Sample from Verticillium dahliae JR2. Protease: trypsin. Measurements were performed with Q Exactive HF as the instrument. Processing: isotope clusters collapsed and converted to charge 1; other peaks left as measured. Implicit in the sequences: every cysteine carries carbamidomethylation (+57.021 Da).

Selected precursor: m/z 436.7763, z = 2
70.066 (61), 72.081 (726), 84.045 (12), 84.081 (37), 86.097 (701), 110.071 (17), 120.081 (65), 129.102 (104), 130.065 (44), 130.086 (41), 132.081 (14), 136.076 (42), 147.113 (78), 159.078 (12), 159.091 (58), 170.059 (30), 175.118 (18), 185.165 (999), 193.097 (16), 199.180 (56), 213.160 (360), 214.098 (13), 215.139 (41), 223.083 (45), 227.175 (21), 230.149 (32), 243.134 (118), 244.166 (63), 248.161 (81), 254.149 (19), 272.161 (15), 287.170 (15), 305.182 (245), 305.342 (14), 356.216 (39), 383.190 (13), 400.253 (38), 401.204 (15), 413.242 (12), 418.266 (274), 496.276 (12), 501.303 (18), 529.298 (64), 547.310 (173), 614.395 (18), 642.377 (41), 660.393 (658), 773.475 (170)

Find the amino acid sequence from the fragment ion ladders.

The precursor ion (m/z 436.7763, charge 2+) has a neutral mass of 871.538 Da.

We read the y series from the C-terminus, starting from water plus a proton (19.018):
y1 147.113: +128.095 = K
y2 248.161: +101.048 = T
y3 305.182: +57.021 = G
y4 418.266: +113.084 = L/I
y5 547.310: +129.044 = E
y6 660.393: +113.083 = L/I
y7 773.475: +113.082 = L/I
Delta (MH+ - last y): 99.07 = V

The peptide VLLEIGTK is the match, with a theoretical mass of 871.538 Da. The mass differences alone cannot distinguish L from I.

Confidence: 0.99
Fragment annotation: 147.113 y1, 248.161 y2, 305.182 y3, 418.266 y4, 547.310 y5, 660.393 y6, 773.475 y7, 213.160 b2, 129.102 y1-H2O, 130.086 y1-NH3, 230.149 y2-H2O, 287.170 y3-H2O, 400.253 y4-H2O, 529.298 y5-H2O, 642.377 y6-H2O, 185.165 a2, 159.078 int(GT), 199.180 int(LL-CO), 215.139 int(LE-CO), 227.175 int(LL), 243.134 int(LE), 254.149 int(IGT-H2O), 272.161 int(IGT), 356.216 int(LLE), 401.204 int(EIGT), 413.242 int(LEIG), 72.081 immonium V, 84.045 immonium E-H2O, 84.081 immonium K-NH3, 86.097 immonium L/I